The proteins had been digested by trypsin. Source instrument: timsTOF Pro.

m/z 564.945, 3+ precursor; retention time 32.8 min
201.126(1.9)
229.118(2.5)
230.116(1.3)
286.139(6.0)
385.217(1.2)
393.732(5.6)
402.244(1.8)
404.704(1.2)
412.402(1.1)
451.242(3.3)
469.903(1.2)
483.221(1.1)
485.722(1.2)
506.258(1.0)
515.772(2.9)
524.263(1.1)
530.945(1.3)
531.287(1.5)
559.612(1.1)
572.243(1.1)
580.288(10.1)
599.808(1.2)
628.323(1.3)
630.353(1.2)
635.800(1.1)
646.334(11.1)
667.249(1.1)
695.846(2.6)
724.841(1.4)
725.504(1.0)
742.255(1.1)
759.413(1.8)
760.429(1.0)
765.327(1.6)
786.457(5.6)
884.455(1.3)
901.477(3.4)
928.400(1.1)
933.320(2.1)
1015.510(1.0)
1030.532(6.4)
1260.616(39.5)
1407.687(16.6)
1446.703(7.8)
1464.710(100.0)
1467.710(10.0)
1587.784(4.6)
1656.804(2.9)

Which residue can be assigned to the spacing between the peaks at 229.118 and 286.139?
Peak-to-peak difference 57.021; matches glycine (G), residue mass 57.021.

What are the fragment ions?
402.244 (y3+), 531.287 (y4+), 630.353 (y5+), 786.457 (y6+), 393.732 (y6++), 901.477 (y7+), 451.242 (y7++), 1030.532 (y8+), 515.772 (y8++), 580.288 (y9++), 1260.616 (y10+), 1407.687 (y11+), 1464.710 (y12+), 229.118 (b2+), 286.139 (b3+), 385.217 (y3-NH3+), 884.455 (y7-NH3+), 1446.703 (y12-H2O+), 201.126 (a2+)

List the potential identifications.
DLGFTEEDRVENIR
Est. probability: 99%

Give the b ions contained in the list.
b2 and b3.

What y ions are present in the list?
y3, y4, y5, y6, y7, y8, y9, y10, y11 and y12.

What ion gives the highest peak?
The ion y12+ gives the peak at m/z 1464.710; it corresponds to the last 12 residues (GFTEEDRVENIR), charge 1+.

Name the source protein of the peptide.
Multifunctional fusion protein (cysC, A0A0H3C9Q7), residues 506 to 519.